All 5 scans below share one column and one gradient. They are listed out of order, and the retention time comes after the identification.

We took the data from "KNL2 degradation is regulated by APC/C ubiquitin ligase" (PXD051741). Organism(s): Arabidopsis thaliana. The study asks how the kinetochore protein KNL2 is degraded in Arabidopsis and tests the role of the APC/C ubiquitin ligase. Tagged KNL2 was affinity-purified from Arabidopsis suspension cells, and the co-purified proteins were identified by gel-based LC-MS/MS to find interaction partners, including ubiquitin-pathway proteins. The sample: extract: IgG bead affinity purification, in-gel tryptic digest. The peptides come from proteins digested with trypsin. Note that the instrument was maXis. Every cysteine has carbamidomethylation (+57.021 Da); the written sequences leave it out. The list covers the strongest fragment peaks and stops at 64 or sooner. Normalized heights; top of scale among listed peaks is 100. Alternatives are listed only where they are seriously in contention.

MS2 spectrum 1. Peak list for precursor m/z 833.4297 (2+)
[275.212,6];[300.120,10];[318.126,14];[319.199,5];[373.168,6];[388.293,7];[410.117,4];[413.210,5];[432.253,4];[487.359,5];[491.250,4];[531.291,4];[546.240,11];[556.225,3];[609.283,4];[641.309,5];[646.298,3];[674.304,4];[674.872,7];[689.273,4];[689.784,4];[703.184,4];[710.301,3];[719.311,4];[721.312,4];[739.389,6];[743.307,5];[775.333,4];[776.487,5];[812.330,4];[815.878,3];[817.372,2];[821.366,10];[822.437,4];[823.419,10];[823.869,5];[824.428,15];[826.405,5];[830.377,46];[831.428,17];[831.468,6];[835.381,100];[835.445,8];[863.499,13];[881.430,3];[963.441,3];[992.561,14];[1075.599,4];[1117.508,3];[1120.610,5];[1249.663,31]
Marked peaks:
* 275.212 = y2
* 388.293 = y3
* 487.359 = y4
* 776.487 = y7
* 992.561 = y9
* 1120.610 = y10
* 1249.663 = y11
* 674.872 = y12++
* 739.389 = y13++
* 318.126 = b3
* 546.240 = b5
* 674.304 = b6
* 300.120 = b3-H2O
* 824.428 = p-H2O++
Sequence: STEVEQESTTSVLKK (99%)
Eluted at 24.3 min

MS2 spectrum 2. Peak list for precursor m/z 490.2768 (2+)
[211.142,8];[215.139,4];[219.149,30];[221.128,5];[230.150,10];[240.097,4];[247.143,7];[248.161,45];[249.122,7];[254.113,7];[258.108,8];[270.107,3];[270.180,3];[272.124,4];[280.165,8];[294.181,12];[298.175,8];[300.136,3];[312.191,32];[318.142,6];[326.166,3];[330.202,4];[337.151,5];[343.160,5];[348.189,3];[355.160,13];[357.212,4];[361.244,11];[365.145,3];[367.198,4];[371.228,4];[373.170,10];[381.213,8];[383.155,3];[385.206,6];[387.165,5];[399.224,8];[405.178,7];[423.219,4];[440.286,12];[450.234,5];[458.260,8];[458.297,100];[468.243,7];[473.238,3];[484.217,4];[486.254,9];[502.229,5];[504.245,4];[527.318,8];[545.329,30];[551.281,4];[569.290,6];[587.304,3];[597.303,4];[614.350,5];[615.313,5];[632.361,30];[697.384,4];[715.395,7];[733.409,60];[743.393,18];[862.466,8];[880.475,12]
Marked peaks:
* 248.161 = y2
* 361.244 = y3
* 458.297 = y4
* 545.329 = y5
* 632.361 = y6
* 733.409 = y7
* 880.475 = y8
* 247.143 = b2
* 348.189 = b3
* 230.150 = y2-H2O
* 440.286 = y4-H2O
* 527.318 = y5-H2O
* 614.350 = y6-H2O
* 715.395 = y7-H2O
* 862.466 = y8-H2O
* 504.245 = b5-H2O
* 219.149 = a2
* 211.142 = internal-PI
* 215.139 = internal-IT
* 221.128 = internal-FT-CO
* 249.122 = internal-FT
* 254.113 = internal-SSP-H2O
* 272.124 = internal-SSP
* 280.165 = internal-SPI-H2O
* 294.181 = internal-PIT-H2O
* 298.175 = internal-SPI
* 312.191 = internal-PIT
* 373.170 = internal-TSSP
* 385.206 = internal-SSPI
* 399.224 = internal-SPIT
Sequence: VFTSSPITK (99%)
Eluted at 26.9 min

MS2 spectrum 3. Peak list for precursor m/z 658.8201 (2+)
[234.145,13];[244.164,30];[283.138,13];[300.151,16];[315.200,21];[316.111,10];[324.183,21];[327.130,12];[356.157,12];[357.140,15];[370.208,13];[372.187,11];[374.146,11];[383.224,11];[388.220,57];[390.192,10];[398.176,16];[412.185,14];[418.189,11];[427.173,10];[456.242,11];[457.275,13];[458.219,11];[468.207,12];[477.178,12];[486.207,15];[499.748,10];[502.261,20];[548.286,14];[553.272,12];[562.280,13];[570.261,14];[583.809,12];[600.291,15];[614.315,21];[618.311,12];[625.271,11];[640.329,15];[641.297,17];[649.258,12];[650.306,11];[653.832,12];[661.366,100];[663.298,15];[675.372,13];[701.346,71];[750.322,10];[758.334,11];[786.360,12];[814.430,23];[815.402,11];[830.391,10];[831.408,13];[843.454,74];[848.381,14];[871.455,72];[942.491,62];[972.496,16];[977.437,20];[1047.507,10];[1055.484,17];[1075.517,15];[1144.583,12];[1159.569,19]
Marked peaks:
* 244.164 = y2
* 315.200 = y3
* 457.275 = y5
* 701.346 = y7
* 814.430 = y8
* 871.455 = y9
* 942.491 = y10
* 357.140 = b4-H2O
* 1055.484 = b12-H2O
* 650.306 = p-NH3++
* 316.111 = internal-DEA
Sequence: SASEAGLDEAAAPK (99%)
Eluted at 25.6 min

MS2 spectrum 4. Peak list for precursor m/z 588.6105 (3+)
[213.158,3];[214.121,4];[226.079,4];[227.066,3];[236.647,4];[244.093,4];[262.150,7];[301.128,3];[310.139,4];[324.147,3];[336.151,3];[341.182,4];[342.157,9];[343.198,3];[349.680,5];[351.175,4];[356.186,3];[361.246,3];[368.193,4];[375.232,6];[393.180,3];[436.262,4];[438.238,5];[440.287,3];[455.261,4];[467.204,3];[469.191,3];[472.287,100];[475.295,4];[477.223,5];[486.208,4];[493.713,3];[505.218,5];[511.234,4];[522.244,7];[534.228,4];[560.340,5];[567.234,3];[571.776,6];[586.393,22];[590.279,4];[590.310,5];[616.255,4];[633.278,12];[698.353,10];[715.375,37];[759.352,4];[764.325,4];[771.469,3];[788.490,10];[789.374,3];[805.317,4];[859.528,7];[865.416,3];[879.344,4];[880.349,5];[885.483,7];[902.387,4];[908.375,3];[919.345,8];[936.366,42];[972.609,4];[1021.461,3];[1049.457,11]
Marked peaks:
* 262.150 = y2
* 375.232 = y3
* 472.287 = y4
* 236.647 = y4++
* 715.375 = y6
* 885.483 = y8
* 342.157 = b3
* 505.218 = b4
* 633.278 = b5
* 764.325 = b6
* 879.344 = b7
* 936.366 = b8
* 1049.457 = b9
* 455.261 = y4-NH3
* 698.353 = y6-NH3
* 349.680 = y6-NH3++
* 324.147 = b3-H2O
* 616.255 = b5-NH3
* 919.345 = b8-NH3
* 477.223 = a4
* 908.375 = a8
* 1021.461 = a9
* 244.093 = internal-QD
* 301.128 = internal-HY
* 486.208 = internal-GHYQ
Sequence: FGHYQMDGLQDPLSR (99%)
Eluted at 37.0 min

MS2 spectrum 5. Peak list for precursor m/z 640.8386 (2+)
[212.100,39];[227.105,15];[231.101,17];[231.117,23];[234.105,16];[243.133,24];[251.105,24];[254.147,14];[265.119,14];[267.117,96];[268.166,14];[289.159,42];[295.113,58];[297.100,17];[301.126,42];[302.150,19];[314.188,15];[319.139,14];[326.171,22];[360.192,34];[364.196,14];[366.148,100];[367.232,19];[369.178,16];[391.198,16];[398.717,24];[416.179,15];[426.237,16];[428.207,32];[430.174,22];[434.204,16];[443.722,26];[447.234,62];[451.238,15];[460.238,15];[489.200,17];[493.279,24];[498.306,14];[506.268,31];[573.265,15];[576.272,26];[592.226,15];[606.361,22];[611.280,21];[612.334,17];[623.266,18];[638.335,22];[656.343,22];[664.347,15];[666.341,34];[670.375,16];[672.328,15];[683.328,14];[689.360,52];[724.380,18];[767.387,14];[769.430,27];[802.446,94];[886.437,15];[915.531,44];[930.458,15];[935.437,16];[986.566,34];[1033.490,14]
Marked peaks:
* 447.234 = y3
* 576.272 = y4
* 689.360 = y5
* 802.446 = y6
* 915.531 = y7
* 986.566 = y8
* 295.113 = b2
* 366.148 = b3
* 672.328 = y5-NH3
* 302.150 = b3-CH4SO
* 267.117 = a2
* 430.174 = internal-EHY
* 493.279 = internal-LLEH
Sequence: M[+15.9949]FAILLEHYK (99%)
Eluted at 35.8 min